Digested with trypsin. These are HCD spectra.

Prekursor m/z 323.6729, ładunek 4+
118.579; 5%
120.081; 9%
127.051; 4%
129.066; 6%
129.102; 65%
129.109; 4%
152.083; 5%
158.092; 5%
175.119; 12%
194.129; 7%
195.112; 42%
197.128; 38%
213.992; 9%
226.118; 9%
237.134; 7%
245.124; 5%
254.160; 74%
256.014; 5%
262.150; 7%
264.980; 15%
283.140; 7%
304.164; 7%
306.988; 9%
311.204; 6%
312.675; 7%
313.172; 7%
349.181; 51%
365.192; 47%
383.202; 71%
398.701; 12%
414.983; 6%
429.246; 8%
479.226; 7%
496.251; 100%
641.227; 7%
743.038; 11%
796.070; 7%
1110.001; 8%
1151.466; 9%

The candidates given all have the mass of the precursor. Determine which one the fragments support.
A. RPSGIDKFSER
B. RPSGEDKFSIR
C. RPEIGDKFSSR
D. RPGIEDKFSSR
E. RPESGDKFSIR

Answer: C
Matched b and y ions: 3 for A, 2 for B, 8 for C, 6 for D and 3 for E.

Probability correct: 0.99
Peak assignments: y4 (496.251), b2 (254.160), b3 (383.202), y3 (349.181), b3-H2O (365.192), y7(2+) (398.701), y1 (175.119), imm. F (120.081), y4-NH3 (479.226), y5(2+) (312.675), y2 (262.150), y5-NH3(2+) (304.164), b2-NH3 (237.134), y2-NH3 (245.124), y1-NH3 (158.092), b2-H2O(2+) (118.579)